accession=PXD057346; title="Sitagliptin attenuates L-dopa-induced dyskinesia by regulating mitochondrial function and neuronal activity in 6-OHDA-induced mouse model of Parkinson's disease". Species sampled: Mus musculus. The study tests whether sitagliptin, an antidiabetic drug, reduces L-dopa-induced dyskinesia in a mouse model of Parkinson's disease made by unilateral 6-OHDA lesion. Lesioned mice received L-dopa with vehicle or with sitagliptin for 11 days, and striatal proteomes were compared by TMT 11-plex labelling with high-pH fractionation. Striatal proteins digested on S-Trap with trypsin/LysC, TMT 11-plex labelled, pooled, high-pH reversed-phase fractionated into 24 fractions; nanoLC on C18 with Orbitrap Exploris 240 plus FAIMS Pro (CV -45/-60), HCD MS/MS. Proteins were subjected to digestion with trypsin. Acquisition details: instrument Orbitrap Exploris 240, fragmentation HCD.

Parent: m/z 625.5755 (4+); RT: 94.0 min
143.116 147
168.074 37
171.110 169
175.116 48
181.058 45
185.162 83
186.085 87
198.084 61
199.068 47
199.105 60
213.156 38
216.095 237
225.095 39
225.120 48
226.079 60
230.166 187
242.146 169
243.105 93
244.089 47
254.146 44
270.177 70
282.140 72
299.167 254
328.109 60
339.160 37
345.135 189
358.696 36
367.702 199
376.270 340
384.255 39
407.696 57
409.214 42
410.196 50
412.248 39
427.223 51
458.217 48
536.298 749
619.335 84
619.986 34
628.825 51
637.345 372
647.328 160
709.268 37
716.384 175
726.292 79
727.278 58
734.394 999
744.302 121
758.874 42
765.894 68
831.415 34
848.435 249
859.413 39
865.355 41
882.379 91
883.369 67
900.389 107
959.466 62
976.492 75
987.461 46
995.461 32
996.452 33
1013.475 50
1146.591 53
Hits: {"TNELGDGGVGLVLQGLQNPTC(+57.02)K(+229.16)": "near certain, 99%"}
Modifications: carbamidomethylation on C21 and a TMT 6/10/11-plex tag on K22
Precursor mass error: -10.9 ppm
Share of listed intensity explained: 86%
Species: Mus musculus
Precursor neutral mass: 2498.273 Da
Order taken from the database: T1-N2, G5-G8, V9-G10, V12-Q14, G15-L16
What each peak is:
143.116 147 internal LG-CO
168.074 37 ?
171.110 169 internal LG
175.116 48 ?
181.058 45 ?
185.162 83 internal LV-CO
186.085 87 internal QG
198.084 61 b2-H2O
199.068 47 b2-NH3
199.105 60 internal PT
213.156 38 internal LV
216.095 237 b2
225.095 39 ?
225.120 48 ?
226.079 60 internal NE-H2O
230.166 187 tag ion
242.146 169 internal LQ
243.105 93 internal QN
244.089 47 internal NE
254.146 44 ?
270.177 70 internal VGL
282.140 72 ?
299.167 254 internal LQG
328.109 60 b3-NH3
339.160 37 ?
345.135 189 b3
358.696 36 y4-H2O^2
367.702 199 y4^2
376.270 340 y1
384.255 39 ?
407.696 57 ?
409.214 42 ?
410.196 50 ?
412.248 39 internal LQGL
427.223 51 internal QGLQ
458.217 48 b4
536.298 749 y2
619.335 84 y3-H2O
619.986 34 ?
628.825 51 y9-H2O^2
637.345 372 y3
647.328 160 ?
709.268 37 ?
716.384 175 y4-H2O
726.292 79 b8-H2O
727.278 58 b8-NH3
734.394 999 y4
744.302 121 b8
758.874 42 ?
765.894 68 ?
831.415 34 y5-NH3
848.435 249 y5
859.413 39 ?
865.355 41 ?
882.379 91 b10-H2O
883.369 67 b10-NH3
900.389 107 b10
959.466 62 y6-NH3
976.492 75 y6
987.461 46 ?
995.461 32 b11-H2O
996.452 33 b11-NH3
1013.475 50 b11
1146.591 53 y8